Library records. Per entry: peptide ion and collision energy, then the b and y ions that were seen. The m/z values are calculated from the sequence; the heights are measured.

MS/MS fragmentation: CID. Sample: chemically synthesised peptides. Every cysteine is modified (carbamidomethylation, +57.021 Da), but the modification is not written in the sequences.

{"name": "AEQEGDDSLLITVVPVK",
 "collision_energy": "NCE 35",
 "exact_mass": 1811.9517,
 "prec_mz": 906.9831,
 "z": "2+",
 "peaks": [[642.419, 100, "y6"], [1171.548, 63, "b11"], [343.234, 62, "y3"], [1470.732, 56, "b14"], [442.302, 42, "y4"], [868.587, 32, "y8"], [806.943, 32, "y15^2"], [755.503, 31, "y7"], [1355.778, 25, "y13"], [1058.464, 20, "b10"], [1371.664, 19, "b13"], [1183.730, 15, "y11"], [1484.821, 12, "y14"], [1068.703, 12, "y10"], [981.671, 11, "y9"], [945.380, 10, "b9"], [541.371, 10, "y5"], [1298.757, 8, "y12"], [1272.595, 8, "b12"], [832.296, 6, "b8"], [745.263, 6, "b7"], [458.188, 5, "b4"], [630.237, 5, "b6"], [329.146, 3, "b3"], [1666.853, 2, "b16"], [515.210, 1, "b5"], [871.465, 1, "y16^2"], [1567.785, 1, "b15"], [1612.879, 1, "y15"], [592.368, 1, "y11^2"], [678.393, 1, "y13^2"]]}

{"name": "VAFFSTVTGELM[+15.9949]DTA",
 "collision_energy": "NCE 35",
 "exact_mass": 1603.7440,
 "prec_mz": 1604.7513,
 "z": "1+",
 "peaks": [[1515.704, 100, "b14"], [853.361, 91, "y8"], [853.445, 91, "b8"], [1039.510, 54, "b10"], [1152.594, 47, "b11"], [1299.629, 43, "b12"], [1414.656, 43, "b13"], [1434.646, 40, "y13"], [1053.477, 25, "y10"], [752.313, 21, "y7"], [752.398, 21, "b7"], [952.429, 18, "y9"], [1140.509, 17, "y11"], [1287.577, 11, "y12"], [653.329, 8, "b6"], [910.467, 7, "b9"], [1505.683, 4, "y14"], [566.249, 3, "y5"], [695.292, 1, "y6"], [552.282, 1, "b5"]]}

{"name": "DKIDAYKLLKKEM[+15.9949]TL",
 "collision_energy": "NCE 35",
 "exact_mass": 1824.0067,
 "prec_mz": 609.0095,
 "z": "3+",
 "peaks": [[791.450, 100, "y13^2"], [734.908, 63, "y12^2"], [543.277, 37, "b5"], [677.394, 31, "y11^2"], [847.463, 20, "b14^2"], [765.417, 14, "y6"], [496.296, 13, "y8^2"], [357.213, 11, "b3"], [244.129, 10, "b2"], [594.853, 10, "b10^2"], [560.344, 9, "y9^2"], [637.323, 9, "y5"], [878.502, 8, "y7"], [706.341, 8, "b6"], [796.939, 8, "b13^2"], [472.240, 7, "b4"], [723.422, 7, "b12^2"], [834.436, 6, "b7"], [991.586, 5, "y8"], [530.805, 5, "b9^2"], [509.228, 4, "y4"], [641.876, 4, "y10^2"], [474.263, 4, "b8^2"], [658.900, 3, "b11^2"], [233.150, 3, "y2"], [383.212, 2, "y6^2"], [947.520, 2, "b8"], [855.497, 2, "y14^2"], [380.185, 2, "y3"], [1060.604, 1, "b9"], [417.721, 1, "b7^2"], [1119.681, 1, "y9"], [272.142, 1, "b5^2"], [319.165, 1, "y5^2"], [1188.699, 1, "b10"], [179.110, 1, "b3^2"], [1282.744, 1, "y10"], [1353.781, 1, "y11"], [1316.794, 1, "b11"]]}

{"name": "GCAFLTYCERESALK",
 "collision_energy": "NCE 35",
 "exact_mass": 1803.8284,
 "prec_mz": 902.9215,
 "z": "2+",
 "peaks": [[1256.594, 100, "y10"], [1155.546, 63, "y9"], [992.483, 42, "y8"], [1369.678, 39, "y11"], [1658.730, 37, "b14"], [1545.646, 32, "b13"], [703.410, 29, "y6"], [758.877, 26, "y12^2"], [794.395, 23, "y13^2"], [685.343, 20, "y11^2"], [1387.577, 20, "b11"], [832.452, 16, "y7"], [1258.534, 15, "b10"], [418.266, 13, "y4"], [1474.609, 12, "b12"], [874.411, 12, "y14^2"], [829.869, 11, "b14^2"], [436.165, 9, "b4"], [547.309, 8, "y5"], [1516.746, 8, "y12"], [289.096, 7, "b3"], [650.297, 7, "b6"], [549.249, 7, "b5"], [813.360, 7, "b7"], [628.801, 6, "y10^2"], [331.234, 5, "y3"], [1587.784, 5, "y13"], [578.277, 5, "y9^2"], [737.808, 5, "b12^2"], [694.292, 4, "b11^2"], [1102.433, 3, "b9"], [260.197, 3, "y2"], [973.391, 2, "b8"]]}

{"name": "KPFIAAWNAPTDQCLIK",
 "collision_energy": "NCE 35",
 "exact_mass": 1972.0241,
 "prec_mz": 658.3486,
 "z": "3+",
 "peaks": [[487.752, 100, "y8^2"], [974.498, 70, "y8"], [999.541, 41, "b9"], [486.307, 26, "b4"], [523.271, 20, "y9^2"], [928.504, 14, "b8"], [464.756, 14, "b8^2"], [814.461, 12, "b7"], [628.382, 11, "b6"], [720.867, 10, "b13^2"], [913.967, 9, "b16^2"], [877.445, 8, "y7"], [580.292, 8, "y10^2"], [857.424, 6, "b15^2"], [1045.535, 6, "y9"], [557.345, 5, "b5"], [776.397, 5, "y6"], [548.801, 5, "b10^2"], [533.312, 5, "y4"], [673.332, 4, "y11^2"], [744.369, 4, "y13^2"], [708.851, 4, "y12^2"], [874.445, 4, "y15^2"], [800.882, 4, "b14^2"], [800.911, 4, "y14^2"], [599.324, 3, "b11^2"], [407.734, 3, "b7^2"], [373.223, 3, "b3"], [373.281, 3, "y3"], [260.197, 2, "y2"], [922.972, 1, "y16^2"], [1159.578, 1, "y10"], [331.189, 1, "y5^2"], [226.155, 1, "b2"], [439.226, 1, "y7^2"], [661.370, 1, "y5"], [243.657, 1, "b4^2"], [187.115, 1, "b3^2"], [187.144, 1, "y3^2"], [279.176, 1, "b5^2"], [1312.668, 1, "b12"], [267.159, 1, "y4^2"], [1197.641, 1, "b11"], [1096.594, 1, "b10"], [1345.657, 1, "y11"], [1416.694, 1, "y12"], [1600.758, 1, "b14"]]}